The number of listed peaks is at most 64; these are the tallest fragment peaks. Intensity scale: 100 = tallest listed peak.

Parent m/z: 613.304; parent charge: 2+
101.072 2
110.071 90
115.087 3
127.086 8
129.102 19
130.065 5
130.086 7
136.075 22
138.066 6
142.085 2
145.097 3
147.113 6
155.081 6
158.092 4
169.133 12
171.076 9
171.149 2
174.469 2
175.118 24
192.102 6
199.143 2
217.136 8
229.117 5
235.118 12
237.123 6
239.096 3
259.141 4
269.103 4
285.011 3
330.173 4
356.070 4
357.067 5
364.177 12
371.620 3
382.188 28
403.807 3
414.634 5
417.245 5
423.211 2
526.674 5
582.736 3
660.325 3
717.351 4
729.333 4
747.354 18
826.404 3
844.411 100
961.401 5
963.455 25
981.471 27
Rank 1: LMHPSNEIER
P(correct): 99%
Mods: none | Elemental formula: C51H84N16O17S | Theoretical neutral mass: 1224.5921 Da | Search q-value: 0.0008 | Precursor neutral mass: 1224.593 Da | Order not shown by the fragments: L1-M2, N6-E7, I8-E9
Ion assignments: 844.411 (y7), 110.071 (immonium H), 382.188 (b3), 981.471 (y8), 963.455 (y8-H2O), 175.118 (y1), 747.354 (y6), 364.177 (b3-H2O), 235.118 (HP internal), 217.136 (a2), 417.245 (y3), 158.092 (y1-NH3), 269.103 (MH internal), 660.325 (y5), 826.404 (y7-H2O)

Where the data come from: The peptides result from digestion with trypsin. MS used: Q Exactive. Note that fragments of known charge are reported as if singly charged.